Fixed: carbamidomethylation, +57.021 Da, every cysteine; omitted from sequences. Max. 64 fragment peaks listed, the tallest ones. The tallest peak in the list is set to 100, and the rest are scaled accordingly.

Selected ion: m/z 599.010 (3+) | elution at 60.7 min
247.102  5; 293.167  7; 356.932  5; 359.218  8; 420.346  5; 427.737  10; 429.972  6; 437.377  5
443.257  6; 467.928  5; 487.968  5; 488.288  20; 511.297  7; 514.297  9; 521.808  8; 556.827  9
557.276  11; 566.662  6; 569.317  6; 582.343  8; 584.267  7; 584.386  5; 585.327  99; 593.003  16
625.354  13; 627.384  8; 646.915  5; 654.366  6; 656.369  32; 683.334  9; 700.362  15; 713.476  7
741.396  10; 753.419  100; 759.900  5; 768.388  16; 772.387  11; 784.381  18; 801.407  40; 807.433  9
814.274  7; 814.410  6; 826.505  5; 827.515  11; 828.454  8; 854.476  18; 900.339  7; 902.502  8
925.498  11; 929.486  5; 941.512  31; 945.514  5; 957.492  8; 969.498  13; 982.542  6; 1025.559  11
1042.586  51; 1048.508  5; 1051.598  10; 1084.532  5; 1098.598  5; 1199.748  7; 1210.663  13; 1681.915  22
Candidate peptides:
- IKPFLINDTPAPAIER (90%)
Mods: none
Theoretical neutral mass: 1794.0040 Da
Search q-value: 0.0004
Neutral mass: 1794.008 Da
Labelled peaks: 293.167 -> y5++ | 427.737 -> y8++ | 488.288 -> y4 | 521.808 -> b9++ | 585.327 -> y5 | 593.003 -> prec-H2O+++ | 654.366 -> b12++ | 656.369 -> y6 | 700.362 -> internal PFLIND | 753.419 -> y7 | 826.505 -> b7 | 854.476 -> y8 | 969.498 -> y9 | 1025.559 -> b9-NH3 | 1042.586 -> b9 | 1210.663 -> b11 | 1681.915 -> y15

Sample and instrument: The protein sample was treated with trypsin for digestion. Instrument = timsTOF Pro.